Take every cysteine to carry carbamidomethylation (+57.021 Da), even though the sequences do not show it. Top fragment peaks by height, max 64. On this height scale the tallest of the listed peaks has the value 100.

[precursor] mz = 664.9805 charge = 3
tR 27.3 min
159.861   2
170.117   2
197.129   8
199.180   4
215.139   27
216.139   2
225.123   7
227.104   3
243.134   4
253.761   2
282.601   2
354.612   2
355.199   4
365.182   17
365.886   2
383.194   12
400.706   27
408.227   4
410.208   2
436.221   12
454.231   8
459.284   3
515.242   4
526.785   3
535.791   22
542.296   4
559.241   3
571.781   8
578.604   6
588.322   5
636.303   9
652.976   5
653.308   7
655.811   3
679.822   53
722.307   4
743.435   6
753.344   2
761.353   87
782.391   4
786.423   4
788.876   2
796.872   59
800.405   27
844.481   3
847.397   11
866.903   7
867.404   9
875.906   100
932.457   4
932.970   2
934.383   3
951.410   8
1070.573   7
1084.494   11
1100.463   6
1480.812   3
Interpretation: EIGTAYSELNDPDEQRR
Probability correct: 99%
Other candidates: none
Share of listed intensity explained: 72% | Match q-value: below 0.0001 | Species: Ferrimicrobium acidiphilum | Observed mass: 1991.920 Da | Stretches of unproven order: N10-D11, P12-D13, Q15-R17
Fragment annotation:
y15++ 875.906
y12++ 761.353
y13++ 796.872
y11++ 679.822
a2 215.139
y6++ 400.706
y6 800.405
b4-H2O 383.194
y14++ 847.397
y15-NH3++ 867.404
y10++ 636.303
y9++ 571.781
b5-H2O 454.231
y15-H2O++ 866.903
b2-H2O 225.123
y4 588.322
y6-H2O 782.391
b2 243.134
y16++ 932.457
y8++ 515.242
y3 459.284

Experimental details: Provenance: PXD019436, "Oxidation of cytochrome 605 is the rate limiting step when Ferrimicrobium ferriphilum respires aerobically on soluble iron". Biological source: Ferrimicrobium acidiphilum DSM 19497. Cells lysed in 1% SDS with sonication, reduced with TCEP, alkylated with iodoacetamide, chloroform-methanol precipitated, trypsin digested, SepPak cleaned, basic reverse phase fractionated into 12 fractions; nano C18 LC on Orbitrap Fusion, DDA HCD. Sample details: strain: DSM 19497; material: cells. The sample was digested using trypsin. The mass spectrometer used was Orbitrap Fusion, with HCD as the fragmentation method.